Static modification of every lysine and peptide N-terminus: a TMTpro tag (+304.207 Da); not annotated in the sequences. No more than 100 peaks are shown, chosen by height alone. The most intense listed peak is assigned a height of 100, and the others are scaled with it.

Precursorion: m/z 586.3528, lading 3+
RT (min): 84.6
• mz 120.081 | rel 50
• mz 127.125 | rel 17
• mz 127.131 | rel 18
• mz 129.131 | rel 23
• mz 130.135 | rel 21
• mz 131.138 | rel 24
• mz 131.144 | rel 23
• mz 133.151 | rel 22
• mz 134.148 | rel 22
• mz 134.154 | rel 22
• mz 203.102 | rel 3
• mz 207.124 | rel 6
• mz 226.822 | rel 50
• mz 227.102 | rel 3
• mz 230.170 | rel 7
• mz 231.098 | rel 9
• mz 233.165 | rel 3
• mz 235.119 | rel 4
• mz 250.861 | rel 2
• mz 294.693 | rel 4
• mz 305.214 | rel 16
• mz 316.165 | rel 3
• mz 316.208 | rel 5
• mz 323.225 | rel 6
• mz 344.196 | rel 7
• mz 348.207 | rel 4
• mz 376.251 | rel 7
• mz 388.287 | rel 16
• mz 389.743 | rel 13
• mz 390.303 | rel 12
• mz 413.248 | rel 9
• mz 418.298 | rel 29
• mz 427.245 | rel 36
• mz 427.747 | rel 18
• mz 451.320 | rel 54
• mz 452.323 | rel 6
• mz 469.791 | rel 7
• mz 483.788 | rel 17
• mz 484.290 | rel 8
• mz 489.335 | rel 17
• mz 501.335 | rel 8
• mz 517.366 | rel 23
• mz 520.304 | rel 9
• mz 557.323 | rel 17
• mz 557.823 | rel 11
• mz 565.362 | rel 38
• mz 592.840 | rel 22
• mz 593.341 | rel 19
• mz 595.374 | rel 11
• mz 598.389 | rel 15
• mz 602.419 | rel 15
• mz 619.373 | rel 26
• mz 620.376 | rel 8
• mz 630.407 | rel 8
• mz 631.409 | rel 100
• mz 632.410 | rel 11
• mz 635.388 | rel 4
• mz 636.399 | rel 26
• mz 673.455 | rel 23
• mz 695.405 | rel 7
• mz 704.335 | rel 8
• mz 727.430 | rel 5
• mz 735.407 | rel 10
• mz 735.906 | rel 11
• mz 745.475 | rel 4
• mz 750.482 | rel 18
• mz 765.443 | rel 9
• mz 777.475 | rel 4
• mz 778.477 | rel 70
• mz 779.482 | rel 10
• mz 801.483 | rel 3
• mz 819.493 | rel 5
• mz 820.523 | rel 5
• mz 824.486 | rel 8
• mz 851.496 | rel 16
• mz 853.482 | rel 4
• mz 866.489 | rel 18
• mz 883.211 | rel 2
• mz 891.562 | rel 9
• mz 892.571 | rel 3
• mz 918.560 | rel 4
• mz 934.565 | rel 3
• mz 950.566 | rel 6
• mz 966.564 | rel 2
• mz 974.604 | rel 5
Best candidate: IVNFLTEANK
Probability: 99%
Monoisotopic mass: 1756.0380 Da
Precursor error: -0.8 ppm
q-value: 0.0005
Protein: Uncharacterized protein (Bd3016, Q6MIX9)
Protein positions: 125-134
Species: Bdellovibrio bacteriovorus
Order not fixed by the main ion series: none
Annotation:
451.320	y1+
565.362	y2+
636.399	y3+
765.443	y4+
866.489	y5+
418.298	b1+
517.366	b2+
631.409	b3+
778.477	b4+
891.562	b5+
619.373	y3-NH3+
974.604	b6-H2O+
390.303	a1+
750.482	a4+
203.102	internal-TE-CO
231.098	internal-TE
120.081	imm. F
305.214	tag ion
127.125	tag reporter
127.131	tag reporter
129.131	tag reporter
130.135	tag reporter
131.138	tag reporter
131.144	tag reporter
133.151	tag reporter
134.148	tag reporter
134.154	tag reporter
452.323	y1+ 13C
620.376	y3-NH3+ 13C
632.410	b3+ 13C
779.482	b4+ 13C
892.571	b5+ 13C

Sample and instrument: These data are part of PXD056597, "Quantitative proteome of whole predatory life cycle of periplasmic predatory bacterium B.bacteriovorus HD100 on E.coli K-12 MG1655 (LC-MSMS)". The sample is from Bdellovibrio bacteriovorus HD100. Experimental condition: strain: HD100 and K-12 MG1655; material: cell pellet; genotype: wild type; medium: Ca/HEPES buffer. Digestion protease: trypsin. For these measurements the instrument was Orbitrap Fusion Lumos.